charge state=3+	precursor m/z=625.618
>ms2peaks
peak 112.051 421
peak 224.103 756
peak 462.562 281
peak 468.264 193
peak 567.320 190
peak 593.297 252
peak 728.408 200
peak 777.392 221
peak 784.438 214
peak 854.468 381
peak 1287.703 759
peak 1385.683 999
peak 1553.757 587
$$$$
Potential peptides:
- S[+79.9663]PGPAPGS[+79.9663]PLAAMLHGVR, 90%
Calculated mass: 1873.8311 Da | Bond coverage: 4 of 17 | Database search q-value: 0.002 | Protein: Uncharacterized protein (A0A913YPF5) | Order taken from the database: S1-G3, P4-A5, P6-L10, A11-L14, H15-R18
Labelled peaks:
y4	468.264
y8	854.468
y13	1385.683
y15	1553.757
y15²⁺	777.392
y11-H3PO4²⁺	567.320
y13-H3PO4	1287.703
y15-H3PO4²⁺	728.408
b3-H3PO4	224.103

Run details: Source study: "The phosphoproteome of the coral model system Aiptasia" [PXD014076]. The sample was prepared from Exaiptasia diaphana. The sample: material: whole anemones; extract: TiO2 phosphopeptide enrichment after high pH fractionation. The enzyme used for digestion was trypsin. The peak lists were processed by MaxQuant, which moves fragments of known charge to their 1+ m/z.